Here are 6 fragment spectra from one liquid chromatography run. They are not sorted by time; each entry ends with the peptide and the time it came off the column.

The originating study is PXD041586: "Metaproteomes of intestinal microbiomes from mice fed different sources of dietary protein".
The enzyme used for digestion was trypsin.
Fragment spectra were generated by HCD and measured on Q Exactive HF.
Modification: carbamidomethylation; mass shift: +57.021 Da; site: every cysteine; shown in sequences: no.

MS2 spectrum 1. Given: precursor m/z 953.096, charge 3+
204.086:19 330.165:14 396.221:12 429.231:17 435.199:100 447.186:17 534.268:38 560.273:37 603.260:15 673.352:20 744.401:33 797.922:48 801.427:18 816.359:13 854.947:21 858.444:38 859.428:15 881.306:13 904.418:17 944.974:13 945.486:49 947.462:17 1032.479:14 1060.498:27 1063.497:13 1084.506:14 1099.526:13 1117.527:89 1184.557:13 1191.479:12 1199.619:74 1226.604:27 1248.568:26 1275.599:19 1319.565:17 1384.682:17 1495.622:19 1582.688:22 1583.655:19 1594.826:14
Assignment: ITDVMICAGASGVSSCMGDSGGPLVCQK
Confidence in the match: 0.99
Other candidates: n/a
Peak assignments:
b3: 330.17
b4: 429.23
y3: 435.20
internal TDVM: 447.19
y4: 534.27
b5: 560.27
b6: 673.35
y6: 744.40
y7: 801.43
y8: 858.44
b8: 904.42
y9: 945.49
b10: 1032.48
y10: 1060.50
y11-H2O: 1099.53
y11: 1117.53
y12: 1248.57
b13: 1275.60
y14: 1495.62
Recorded at 85.6 min

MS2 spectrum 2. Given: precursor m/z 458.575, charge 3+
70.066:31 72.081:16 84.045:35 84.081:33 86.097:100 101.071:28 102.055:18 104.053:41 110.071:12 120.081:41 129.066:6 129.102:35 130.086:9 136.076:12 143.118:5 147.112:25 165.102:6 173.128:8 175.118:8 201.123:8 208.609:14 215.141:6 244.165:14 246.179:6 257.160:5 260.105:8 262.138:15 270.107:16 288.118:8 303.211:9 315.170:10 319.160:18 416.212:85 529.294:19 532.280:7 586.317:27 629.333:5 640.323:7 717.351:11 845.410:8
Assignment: KQSIEMQLPGDK
Confidence in the match: 0.99
Other candidates: n/a
Peak assignments:
imm P: 70.07
imm E-H2O: 84.05
imm K-NH3: 84.08
imm L/I: 86.10
imm Q: 101.07
imm E: 102.06
imm M: 104.05
y1-H2O: 129.10
y1-NH3: 130.09
y1: 147.11
internal SI-CO: 173.13
internal SI: 201.12
y4²⁺: 208.61
b2: 257.16
internal MQ: 260.11
y2: 262.14
internal PGD: 270.11
y3: 319.16
y4: 416.21
y5: 529.29
b5: 586.32
y6-NH3: 640.32
b6: 717.35
b7: 845.41
Recorded at 49.1 min

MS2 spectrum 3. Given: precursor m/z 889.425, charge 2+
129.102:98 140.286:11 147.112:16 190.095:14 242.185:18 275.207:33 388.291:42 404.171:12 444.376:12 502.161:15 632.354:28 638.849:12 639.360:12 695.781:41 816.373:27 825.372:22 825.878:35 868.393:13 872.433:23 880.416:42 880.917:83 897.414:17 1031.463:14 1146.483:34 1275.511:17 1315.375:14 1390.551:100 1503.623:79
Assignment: CPEDRPIYDEDLKK
Confidence in the match: 0.99
Other candidates: n/a
Peak assignments:
y1-H2O: 129.10
y1: 147.11
internal LK: 242.19
y2: 275.21
y3: 388.29
b4: 502.16
y5: 632.35
y10²⁺: 638.85
b11²⁺: 695.78
b13²⁺: 816.37
b7: 868.39
precursor-H2O²⁺: 880.42
precursor-NH3²⁺: 880.92
b8: 1031.46
b9: 1146.48
b10: 1275.51
b11: 1390.55
b12: 1503.62
Recorded at 42.5 min

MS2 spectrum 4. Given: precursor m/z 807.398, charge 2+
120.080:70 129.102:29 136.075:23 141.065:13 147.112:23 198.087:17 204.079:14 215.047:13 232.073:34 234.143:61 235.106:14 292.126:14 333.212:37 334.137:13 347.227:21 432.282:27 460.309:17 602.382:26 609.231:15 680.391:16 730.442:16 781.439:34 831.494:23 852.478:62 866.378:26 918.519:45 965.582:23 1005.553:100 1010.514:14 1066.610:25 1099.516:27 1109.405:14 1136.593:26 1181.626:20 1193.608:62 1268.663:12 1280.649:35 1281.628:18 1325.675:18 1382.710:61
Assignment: ADFSGMSSTQGLVVSK
Confidence in the match: 0.99
Other candidates: n/a
Peak assignments:
imm F: 120.08
y1-H2O: 129.10
y1: 147.11
y2: 234.14
internal FS: 235.11
internal FSG: 292.13
y3: 333.21
b3: 334.14
y4: 432.28
y6: 602.38
b6: 609.23
y7: 730.44
y8: 831.49
y9: 918.52
y10: 1005.55
y11: 1136.59
y12: 1193.61
y13: 1280.65
Recorded at 68.8 min

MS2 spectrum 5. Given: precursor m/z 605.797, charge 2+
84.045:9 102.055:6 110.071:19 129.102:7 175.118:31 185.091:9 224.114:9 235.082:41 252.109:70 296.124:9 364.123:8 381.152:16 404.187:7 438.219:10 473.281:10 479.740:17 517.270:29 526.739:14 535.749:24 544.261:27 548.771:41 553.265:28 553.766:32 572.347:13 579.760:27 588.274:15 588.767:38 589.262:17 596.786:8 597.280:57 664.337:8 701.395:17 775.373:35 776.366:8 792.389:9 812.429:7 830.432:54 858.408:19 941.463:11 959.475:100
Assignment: NHEEEVNALR
Confidence in the match: 0.99
Other candidates: n/a
Peak assignments:
imm E-H2O: 84.05
imm E: 102.06
imm H: 110.07
y1: 175.12
a2: 224.11
b2-NH3: 235.08
b2: 252.11
b3-NH3: 364.12
b3: 381.15
y4: 473.28
y9²⁺: 548.77
y5: 572.35
precursor-H2O²⁺: 596.79
precursor-NH3²⁺: 597.28
y6: 701.40
y7-H2O: 812.43
y7: 830.43
y8-H2O: 941.46
y8: 959.48
Recorded at 37.4 min

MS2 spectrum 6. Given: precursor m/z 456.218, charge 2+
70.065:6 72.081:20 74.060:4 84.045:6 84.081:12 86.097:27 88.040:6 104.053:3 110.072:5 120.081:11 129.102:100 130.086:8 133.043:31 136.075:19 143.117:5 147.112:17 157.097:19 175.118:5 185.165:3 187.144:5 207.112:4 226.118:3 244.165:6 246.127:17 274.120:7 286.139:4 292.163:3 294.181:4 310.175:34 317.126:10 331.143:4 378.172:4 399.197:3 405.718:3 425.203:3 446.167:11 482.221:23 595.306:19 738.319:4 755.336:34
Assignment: GVCLGDYK
Confidence in the match: 0.99
Other candidates: n/a
Peak assignments:
imm V: 72.08
imm K-NH3: 84.08
imm L/I: 86.10
imm D: 88.04
a2: 129.10
y1-NH3: 130.09
imm C(cam): 133.04
imm Y: 136.08
y1: 147.11
b2: 157.10
internal CL-CO: 246.13
internal CL: 274.12
internal LGD: 286.14
y2-H2O: 292.16
y2: 310.18
b3: 317.13
internal CLG: 331.14
y6²⁺: 378.17
y3: 425.20
internal CLGD: 446.17
y4: 482.22
y5: 595.31
y6: 755.34
Recorded at 48.2 min